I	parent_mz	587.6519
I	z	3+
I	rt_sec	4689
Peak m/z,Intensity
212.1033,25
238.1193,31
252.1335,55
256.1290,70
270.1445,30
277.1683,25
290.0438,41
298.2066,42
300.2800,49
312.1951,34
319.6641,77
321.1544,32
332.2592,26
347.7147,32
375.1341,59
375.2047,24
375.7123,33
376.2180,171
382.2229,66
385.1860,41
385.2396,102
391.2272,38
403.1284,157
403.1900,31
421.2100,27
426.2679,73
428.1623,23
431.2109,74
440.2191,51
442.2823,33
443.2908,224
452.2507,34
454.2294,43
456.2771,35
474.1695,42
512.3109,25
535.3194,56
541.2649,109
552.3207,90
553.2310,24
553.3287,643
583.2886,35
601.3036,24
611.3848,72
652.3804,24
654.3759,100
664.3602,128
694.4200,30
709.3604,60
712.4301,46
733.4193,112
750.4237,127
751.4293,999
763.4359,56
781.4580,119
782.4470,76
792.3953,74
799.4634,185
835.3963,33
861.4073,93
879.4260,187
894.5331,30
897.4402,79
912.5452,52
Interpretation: K[+4.0251]QS[+79.9663]LPATSIPTPASFK[+4.0251], very strong, 99%
Mods: a SILAC label on K1, phosphorylation on S3 and a SILAC label on K16
Theoretical neutral mass: 1759.9361 Da
Intensity explained: 66%
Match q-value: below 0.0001
Source protein: E3 SUMO-protein ligase RanBP2 (RANBP2, P49792)
Protein positions: 1507-1522
Taxon: Homo sapiens
Peak assignments: 751.43 y7 | 553.33 y5 | 443.29 b4-H3PO4 | 879.43 b8-H2O | 799.46 b8-H3PO4 | 376.22 y7++ | 733.42 y7-H2O | 541.26 b4 | 385.24 y3 | 654.38 y6 | 897.44 b8 | 319.66 b5++ | 792.40 b7-H2O | 611.38 b6-H3PO4 | 256.13 internal-PAS | 709.36 b6 | 535.32 y5-H2O | 252.13 internal-PAT-H2O | 912.55 b9-H3PO4 | 440.22 b8-H2O++ | 712.43 b7-H3PO4 | 454.23 internal-PTPAS | 298.21 y2 | 456.28 y4 | 238.12 internal-PAS-H2O | 270.14 internal-PAT | 277.17 y5++

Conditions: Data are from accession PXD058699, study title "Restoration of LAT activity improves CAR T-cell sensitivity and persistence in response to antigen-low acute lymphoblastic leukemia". The analysed material came from Homo sapiens. Protease used: trypsin. MS2 spectra: HCD, acquired on Q Exactive HF-X.